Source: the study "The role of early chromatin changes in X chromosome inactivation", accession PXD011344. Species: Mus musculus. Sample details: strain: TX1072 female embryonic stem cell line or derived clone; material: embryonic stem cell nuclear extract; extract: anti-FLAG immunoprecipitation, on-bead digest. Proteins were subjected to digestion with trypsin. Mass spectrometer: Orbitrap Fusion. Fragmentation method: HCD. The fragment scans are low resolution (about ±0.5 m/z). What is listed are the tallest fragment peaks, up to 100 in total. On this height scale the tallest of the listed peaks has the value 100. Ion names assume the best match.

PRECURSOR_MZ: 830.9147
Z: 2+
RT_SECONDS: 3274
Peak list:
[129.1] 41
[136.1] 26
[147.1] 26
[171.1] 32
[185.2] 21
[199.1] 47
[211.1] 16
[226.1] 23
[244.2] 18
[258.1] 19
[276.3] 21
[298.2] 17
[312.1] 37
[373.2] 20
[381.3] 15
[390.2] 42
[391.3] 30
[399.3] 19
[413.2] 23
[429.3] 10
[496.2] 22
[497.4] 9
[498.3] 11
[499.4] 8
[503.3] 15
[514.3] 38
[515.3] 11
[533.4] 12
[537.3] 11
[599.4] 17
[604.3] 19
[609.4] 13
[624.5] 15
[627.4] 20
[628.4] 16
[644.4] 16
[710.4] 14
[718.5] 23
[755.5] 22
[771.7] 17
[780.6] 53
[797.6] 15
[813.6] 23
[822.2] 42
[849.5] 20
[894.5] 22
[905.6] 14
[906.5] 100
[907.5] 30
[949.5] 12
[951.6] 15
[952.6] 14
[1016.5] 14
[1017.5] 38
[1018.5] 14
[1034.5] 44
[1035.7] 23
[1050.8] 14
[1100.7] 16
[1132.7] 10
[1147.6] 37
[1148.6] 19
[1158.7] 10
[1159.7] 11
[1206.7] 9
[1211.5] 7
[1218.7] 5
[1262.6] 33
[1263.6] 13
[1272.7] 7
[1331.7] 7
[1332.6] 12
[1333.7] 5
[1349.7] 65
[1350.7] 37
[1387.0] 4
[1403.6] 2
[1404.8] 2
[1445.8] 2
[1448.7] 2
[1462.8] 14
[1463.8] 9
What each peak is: 147.1 is y1 | 276.3 is y2 | 390.2 is y3 | 503.3 is y4 | 604.3 is y5 | 718.5 is y6 | 849.5 is y7 | 906.5 is y8 | 1034.5 is y9 | 1147.6 is y10 | 1262.6 is y11 | 1349.7 is y12 | 1462.8 is y13 | 780.6 is y14²⁺ | 199.1 is b2 | 312.1 is b3 | 399.3 is b4 | 514.3 is b5 | 627.4 is b6 | 755.5 is b7 | 1158.7 is b11 | 129.1 is y1-H2O | 258.1 is y2-H2O | 373.2 is y3-NH3 | 1016.5 is y9-H2O | 1017.5 is y9-NH3 | 1331.7 is y12-H2O | 1332.6 is y12-NH3 | 1445.8 is y13-NH3 | 381.3 is b4-H2O | 496.2 is b5-H2O | 609.4 is b6-H2O | 171.1 is a2 | 599.4 is a6 | 822.2 is p-H2O²⁺ | 497.4 is b5-H2O iso1 | 515.3 is b5 iso1 | 907.5 is y8 iso1 | 1018.5 is y9-NH3 iso1 | 1035.7 is y9 iso1 | 1148.6 is y10 iso1 | 1263.6 is y11 iso1 | 1333.7 is y12-NH3 iso1 | 1350.7 is y12 iso1 | 1463.8 is y13 iso1
Proposed sequence: TPLSDLQGMNTLNEK 0.99
Modified residues: none
Formula: C69H117N19O26S
Precursor error: +0.6 ppm
Matched intensity: 70%
Backbone bonds with an ion: 14 of 14
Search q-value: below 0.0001
Source protein: Unconventional myosin-IXa (Myo9a, Q8C170)